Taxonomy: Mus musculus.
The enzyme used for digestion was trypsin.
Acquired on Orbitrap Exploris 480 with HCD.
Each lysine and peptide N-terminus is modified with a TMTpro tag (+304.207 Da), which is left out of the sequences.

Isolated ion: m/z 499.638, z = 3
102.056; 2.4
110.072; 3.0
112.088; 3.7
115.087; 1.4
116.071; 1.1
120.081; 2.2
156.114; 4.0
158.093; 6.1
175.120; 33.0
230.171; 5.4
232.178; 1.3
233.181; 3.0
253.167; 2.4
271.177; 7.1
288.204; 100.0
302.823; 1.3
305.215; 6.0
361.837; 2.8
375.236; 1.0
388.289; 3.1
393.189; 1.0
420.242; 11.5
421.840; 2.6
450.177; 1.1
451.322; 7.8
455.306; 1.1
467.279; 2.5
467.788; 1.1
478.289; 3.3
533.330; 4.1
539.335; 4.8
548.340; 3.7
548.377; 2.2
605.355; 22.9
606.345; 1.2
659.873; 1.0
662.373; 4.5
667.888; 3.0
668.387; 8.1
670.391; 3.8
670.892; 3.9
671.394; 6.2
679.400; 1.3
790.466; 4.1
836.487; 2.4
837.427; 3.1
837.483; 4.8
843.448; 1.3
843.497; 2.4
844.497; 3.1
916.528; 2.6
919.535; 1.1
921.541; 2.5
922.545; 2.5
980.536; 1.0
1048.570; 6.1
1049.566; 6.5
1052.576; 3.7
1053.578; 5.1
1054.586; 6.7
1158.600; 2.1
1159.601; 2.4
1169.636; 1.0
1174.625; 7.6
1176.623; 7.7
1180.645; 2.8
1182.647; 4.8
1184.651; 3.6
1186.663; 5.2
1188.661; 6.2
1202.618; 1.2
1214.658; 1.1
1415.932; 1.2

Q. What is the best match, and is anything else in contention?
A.
1) DLEKDIR (prob. 0.98)

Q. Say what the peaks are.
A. 102.056 is Imm-E | 112.088 is Imm-R-NH3 | 158.093 is y1-NH3 | 175.120 is y1 | 271.177 is y2-NH3 | 288.204 is y2 | 305.215 is cleaved tag | 420.242 is b1 | 533.330 is b2 | 539.335 is y6++ | 548.340 is KD internal | 605.355 is b5++ | 662.373 is b3 | 790.466 is LEKD internal

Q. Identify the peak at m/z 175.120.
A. mz=175.120; ion=y1; description=the last residue (R), charge 1+

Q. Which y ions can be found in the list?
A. y1, y2 and y6.